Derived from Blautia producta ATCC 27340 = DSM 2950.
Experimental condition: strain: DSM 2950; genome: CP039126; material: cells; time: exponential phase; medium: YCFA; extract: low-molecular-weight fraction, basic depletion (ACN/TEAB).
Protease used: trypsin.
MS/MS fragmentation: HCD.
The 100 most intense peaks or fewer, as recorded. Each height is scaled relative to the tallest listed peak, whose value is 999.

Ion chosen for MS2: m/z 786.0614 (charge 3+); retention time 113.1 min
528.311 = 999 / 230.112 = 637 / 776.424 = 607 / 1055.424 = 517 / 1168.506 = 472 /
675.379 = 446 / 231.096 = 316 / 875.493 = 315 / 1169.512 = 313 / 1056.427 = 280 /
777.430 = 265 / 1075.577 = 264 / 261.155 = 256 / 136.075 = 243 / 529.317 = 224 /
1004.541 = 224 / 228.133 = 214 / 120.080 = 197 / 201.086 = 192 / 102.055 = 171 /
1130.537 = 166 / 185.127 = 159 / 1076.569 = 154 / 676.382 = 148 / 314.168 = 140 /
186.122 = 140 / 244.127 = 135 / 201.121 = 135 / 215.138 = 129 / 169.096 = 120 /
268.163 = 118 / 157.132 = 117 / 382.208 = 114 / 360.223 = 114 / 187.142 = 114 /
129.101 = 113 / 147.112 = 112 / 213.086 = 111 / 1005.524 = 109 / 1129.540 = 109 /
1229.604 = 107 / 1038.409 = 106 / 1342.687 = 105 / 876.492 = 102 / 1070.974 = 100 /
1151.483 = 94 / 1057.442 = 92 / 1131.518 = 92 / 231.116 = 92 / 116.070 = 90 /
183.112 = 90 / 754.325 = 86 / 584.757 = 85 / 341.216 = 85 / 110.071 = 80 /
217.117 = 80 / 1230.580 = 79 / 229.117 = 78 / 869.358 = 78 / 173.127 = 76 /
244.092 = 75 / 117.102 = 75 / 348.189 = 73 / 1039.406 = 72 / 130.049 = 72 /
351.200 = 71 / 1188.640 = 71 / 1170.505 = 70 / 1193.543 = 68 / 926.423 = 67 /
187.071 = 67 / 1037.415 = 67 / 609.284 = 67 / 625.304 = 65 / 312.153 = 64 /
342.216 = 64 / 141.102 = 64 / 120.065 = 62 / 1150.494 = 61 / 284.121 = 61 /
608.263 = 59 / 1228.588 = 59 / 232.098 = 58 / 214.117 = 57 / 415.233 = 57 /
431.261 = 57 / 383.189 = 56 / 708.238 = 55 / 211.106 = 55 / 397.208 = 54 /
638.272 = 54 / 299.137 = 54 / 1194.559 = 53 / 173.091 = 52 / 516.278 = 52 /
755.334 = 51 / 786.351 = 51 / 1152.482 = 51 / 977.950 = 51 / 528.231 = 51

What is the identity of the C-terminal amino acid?
K = lysine.

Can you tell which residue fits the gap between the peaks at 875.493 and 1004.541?
The separation is 129.048, consistent with glutamate (E) at residue mass 129.043.

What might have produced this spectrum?
IAYYNEDGEILAEVTFPAVNK - 99%

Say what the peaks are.
- y(1), 147.112
- y(2), 261.155
- y(3), 360.223
- y(4), 431.261
- y(5), 528.311
- y(6), 675.379
- y(7), 776.424
- y(8), 875.493
- y(9), 1004.541
- y(10), 1075.577
- b(2), 185.127
- b(3), 348.189
- b(7), 869.358
- b(9), 1055.424
- b(10), 1168.506
- y(1)-H2O, 129.101
- y(2)-NH3, 244.127
- b(5)-NH3, 608.263
- b(9)-H2O, 1037.415
- b(9)-NH3, 1038.409
- b(10)-H2O, 1150.494
- b(10)-NH3, 1151.483
- a(2), 157.132
- internal PA-CO, 141.102
- internal PA, 169.096
- internal AE-CO, 173.091
- internal VT-CO, 173.127
- internal VT-H2O, 183.112
- internal VN-CO, 186.122
- internal GE, 187.071
- internal AE, 201.086
- internal VT, 201.121
- internal EV-H2O, 211.106
- internal VN, 214.117
- internal EV, 229.117
- internal NE, 244.092
- internal PAV, 268.163
- internal LAE, 314.168
- internal PAVN, 382.208
- internal FPAV, 415.233
- immonium E, 102.055
- immonium F, 120.080
- immonium Y, 136.075
- y(5) M+1, 529.317
- y(6) M+1, 676.382
- y(7) M+1, 777.430
- y(8) M+1, 876.492
- b(9)-NH3 M+1, 1039.406
- b(9) M+1, 1056.427
- b(10)-NH3 M+1, 1152.482
- b(10) M+1, 1169.512

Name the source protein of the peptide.
N-acetyltransferase (GXM18_06455, A0ABX6J514), residues 10 to 30.

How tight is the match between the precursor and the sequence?
The error is -0.5 ppm, given a calculated m/z of 786.0618.

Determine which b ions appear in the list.
b2, b3, b7, b9 and b10.